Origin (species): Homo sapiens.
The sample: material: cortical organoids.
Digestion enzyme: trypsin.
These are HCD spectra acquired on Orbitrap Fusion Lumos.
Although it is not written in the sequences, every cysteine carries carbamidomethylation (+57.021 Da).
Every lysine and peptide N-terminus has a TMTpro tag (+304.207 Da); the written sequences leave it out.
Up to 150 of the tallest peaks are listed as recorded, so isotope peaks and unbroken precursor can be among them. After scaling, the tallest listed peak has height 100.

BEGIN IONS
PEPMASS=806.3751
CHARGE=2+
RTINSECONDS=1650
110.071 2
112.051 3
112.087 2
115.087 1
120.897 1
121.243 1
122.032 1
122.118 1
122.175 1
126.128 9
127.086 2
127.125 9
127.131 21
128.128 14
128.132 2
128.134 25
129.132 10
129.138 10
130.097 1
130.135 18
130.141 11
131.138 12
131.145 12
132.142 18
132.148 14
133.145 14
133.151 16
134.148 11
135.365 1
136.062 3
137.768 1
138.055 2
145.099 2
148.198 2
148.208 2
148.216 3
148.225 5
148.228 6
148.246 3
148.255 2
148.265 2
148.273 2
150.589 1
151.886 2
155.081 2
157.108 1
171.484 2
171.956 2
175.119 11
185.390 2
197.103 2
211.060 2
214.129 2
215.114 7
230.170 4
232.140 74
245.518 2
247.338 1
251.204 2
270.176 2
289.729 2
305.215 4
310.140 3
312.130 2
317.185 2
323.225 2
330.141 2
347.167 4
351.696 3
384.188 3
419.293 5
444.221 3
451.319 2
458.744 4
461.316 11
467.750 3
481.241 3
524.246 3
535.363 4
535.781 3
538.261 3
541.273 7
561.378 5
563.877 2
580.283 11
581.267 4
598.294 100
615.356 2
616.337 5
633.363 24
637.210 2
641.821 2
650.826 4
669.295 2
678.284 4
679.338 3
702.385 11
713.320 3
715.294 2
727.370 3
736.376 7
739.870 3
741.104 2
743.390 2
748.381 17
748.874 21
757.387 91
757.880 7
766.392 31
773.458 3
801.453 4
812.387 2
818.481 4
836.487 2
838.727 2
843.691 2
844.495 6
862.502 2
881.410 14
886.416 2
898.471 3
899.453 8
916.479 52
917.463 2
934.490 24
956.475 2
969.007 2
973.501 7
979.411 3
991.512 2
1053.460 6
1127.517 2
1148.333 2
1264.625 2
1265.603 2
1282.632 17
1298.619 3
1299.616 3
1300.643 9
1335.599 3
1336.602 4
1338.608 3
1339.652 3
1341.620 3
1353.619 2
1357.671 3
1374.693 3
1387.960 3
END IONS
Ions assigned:
- y6, 598.294
- parent-H3PO4(2+), 757.387
- y2, 232.140
- b6-H3PO4, 916.479
- tag reporter, 128.134
- b3, 633.363
- tag reporter, 127.131
- tag reporter, 130.135
- tag reporter, 132.142
- b10-H3PO4, 1282.632
- tag reporter, 133.151
- tag reporter, 128.128
- tag reporter, 132.148
- tag reporter, 133.145
- tag reporter, 131.138
- tag reporter, 131.145
- tag reporter, 130.141
- b4-H3PO4, 702.385
- tag reporter, 134.148
- y1, 175.119
- b1, 461.316
- y6-H2O, 580.283
- tag reporter, 129.138
- tag reporter, 129.132
- tag reporter, 126.128
- tag reporter, 127.125
- y5, 541.273
- b7-H3PO4, 973.501
- y2-NH3, 215.114
- b7-H2O, 1053.460
- b3-NH3, 616.337
- y6-NH3, 581.267
- b6-H3PO4(2+), 458.744
- b5-H3PO4, 801.453
- y3, 347.167
- whole tag, 305.215
- y4, 444.221
- y7, 713.320
- y5-NH3, 524.246
- b8-H3PO4(2+), 535.781
- PPD internal, 310.140
- b11-H3PO4, 1339.652
- y8, 812.387
- b10-H3PO4(2+), 641.821
- b3-H2O, 615.356
- GP internal, 155.081
- y2-H2O, 214.129
- GP-CO internal, 127.086
- tag reporter, 128.132
- immonium R-NH3, 112.087
- y3-NH3, 330.141
- y1-H2O, 157.108
ID: RGDS(+79.97)VDGPPDGR, probability 0.99
PTMs: phosphorylation on S4 | Formula: C56[13C]7H104N19[15N]2O26P | Calculated monoisotopic mass: 1610.7375 Da | Bonds covered: 10 of 11 | Protein: Voltage-dependent calcium channel beta subunit-associated regulatory protein (CBARP, Q8N350) | Observed mass: 1610.736 Da